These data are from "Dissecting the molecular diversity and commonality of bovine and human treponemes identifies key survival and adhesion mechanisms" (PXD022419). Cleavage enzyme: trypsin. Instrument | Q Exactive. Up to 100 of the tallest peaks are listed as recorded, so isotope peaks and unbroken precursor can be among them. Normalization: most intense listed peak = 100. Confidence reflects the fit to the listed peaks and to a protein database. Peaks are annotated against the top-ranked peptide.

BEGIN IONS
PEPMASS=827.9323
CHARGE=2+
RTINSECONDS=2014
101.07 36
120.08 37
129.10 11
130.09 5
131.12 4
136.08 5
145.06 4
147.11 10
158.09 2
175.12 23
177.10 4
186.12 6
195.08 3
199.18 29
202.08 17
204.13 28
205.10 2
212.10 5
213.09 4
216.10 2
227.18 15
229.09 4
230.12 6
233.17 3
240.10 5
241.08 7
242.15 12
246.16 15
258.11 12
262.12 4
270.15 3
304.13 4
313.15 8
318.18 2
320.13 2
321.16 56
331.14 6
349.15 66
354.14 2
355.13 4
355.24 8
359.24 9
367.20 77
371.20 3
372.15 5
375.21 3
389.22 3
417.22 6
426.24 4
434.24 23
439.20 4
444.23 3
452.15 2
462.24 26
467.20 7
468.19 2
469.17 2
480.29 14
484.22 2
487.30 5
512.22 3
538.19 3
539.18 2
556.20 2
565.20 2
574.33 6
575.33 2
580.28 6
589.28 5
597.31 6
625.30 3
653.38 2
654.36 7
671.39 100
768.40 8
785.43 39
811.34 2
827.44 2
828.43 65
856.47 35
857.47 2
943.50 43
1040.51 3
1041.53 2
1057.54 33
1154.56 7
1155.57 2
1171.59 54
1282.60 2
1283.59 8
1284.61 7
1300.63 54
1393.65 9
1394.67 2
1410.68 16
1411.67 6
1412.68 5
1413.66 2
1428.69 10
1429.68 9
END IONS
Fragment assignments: y1-NH3 158.09 | y1 175.12 | a2 199.18 | int NS 202.08 | int NP 212.10 | int SQ 216.10 | b2 227.18 | int NN 229.09 | int QE-CO 230.12 | int QE-H2O 240.10 | int LQ 242.15 | y2 246.16 | int QE 258.11 | int PSQ 313.15 | b3 355.24 | y3 359.24 | int LQE 371.20 | int QEN 372.15 | int PSQI 426.24 | y4 487.30 | y5 574.33 | y5 iso1 575.33 | y6-H2O 653.38 | y6-NH3 654.36 | y6 671.39 | y7-NH3 768.40 | y7 785.43 | y8 856.47 | y8 iso1 857.47 | y9 943.50 | y10-NH3 1040.51 | y10 1057.54 | y11-NH3 1154.56 | y11-NH3 iso1 1155.57 | y11 1171.59 | y12-NH3 1283.59 | y12 1300.63 | y13-H2O 1410.68 | y13 1428.69
Candidate: ILQENNSANPSQIAR
Confidence: firm, 99%
PTMs: none | Formula: C68H115N23O25 | Theoretical neutral mass: 1653.8434 Da | Error: +4.0 ppm | Explained intensity: 49% | Cleavages seen: 13 of 14 | From protein: PPM-type phosphatase domain-containing protein (HMPREF9195_01703, A0AA87NQ92) | Stretches of unproven order: none